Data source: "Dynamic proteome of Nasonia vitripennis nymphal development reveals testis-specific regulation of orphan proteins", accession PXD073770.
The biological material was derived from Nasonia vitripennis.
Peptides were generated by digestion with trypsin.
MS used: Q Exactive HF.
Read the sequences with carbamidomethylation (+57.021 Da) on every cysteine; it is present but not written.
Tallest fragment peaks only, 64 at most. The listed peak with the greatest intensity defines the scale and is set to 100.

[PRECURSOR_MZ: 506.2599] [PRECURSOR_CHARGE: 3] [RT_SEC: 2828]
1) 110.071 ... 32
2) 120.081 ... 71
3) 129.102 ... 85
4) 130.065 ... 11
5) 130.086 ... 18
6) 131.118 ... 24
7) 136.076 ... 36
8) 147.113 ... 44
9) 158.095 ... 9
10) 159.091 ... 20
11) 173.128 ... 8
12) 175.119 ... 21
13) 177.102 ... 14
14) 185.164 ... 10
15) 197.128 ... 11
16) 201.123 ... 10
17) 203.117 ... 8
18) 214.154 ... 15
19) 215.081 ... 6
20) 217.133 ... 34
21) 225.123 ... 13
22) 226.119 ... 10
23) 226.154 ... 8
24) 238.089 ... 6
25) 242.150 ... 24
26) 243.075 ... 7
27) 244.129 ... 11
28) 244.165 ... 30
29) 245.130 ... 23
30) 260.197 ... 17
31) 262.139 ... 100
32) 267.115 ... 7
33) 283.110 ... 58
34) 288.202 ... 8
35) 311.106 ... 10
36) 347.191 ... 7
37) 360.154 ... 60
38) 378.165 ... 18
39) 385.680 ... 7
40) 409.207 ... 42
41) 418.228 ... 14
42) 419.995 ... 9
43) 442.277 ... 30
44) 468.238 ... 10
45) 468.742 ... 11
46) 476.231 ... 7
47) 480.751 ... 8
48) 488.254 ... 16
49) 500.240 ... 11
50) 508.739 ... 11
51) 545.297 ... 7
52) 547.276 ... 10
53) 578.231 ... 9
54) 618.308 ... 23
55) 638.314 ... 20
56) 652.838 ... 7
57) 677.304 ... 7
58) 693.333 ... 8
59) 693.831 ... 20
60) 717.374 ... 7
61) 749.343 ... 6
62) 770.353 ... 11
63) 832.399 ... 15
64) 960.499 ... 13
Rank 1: LQWEKDVAEAAEK
Confidence: 99%
Molecular formula: C67H105N17O23
Precursor mass error: +0.6 ppm
Cleavages seen: 9 of 12
From protein: Eukaryotic translation initiation factor 3 subunit A (100116055, A0A7M7GFH7)
Protein's organism: Nasonia vitripennis
Neutral mass: 1515.758 Da
Peak identities:
- y1-H2O, 129.102
- y1, 147.113
- b2, 242.150
- y6, 618.308
- imm W, 159.091
- y12-NH3++, 693.831
- y11++, 638.314
- y1-NH3, 130.086
- y8, 832.399
- a2, 214.154
- y4, 418.228
- y9, 960.499
- b2-NH3, 225.123
- y5, 547.276
- y12-H2O++, 693.333
- y9++, 480.751
- y3, 347.191
- y7, 717.374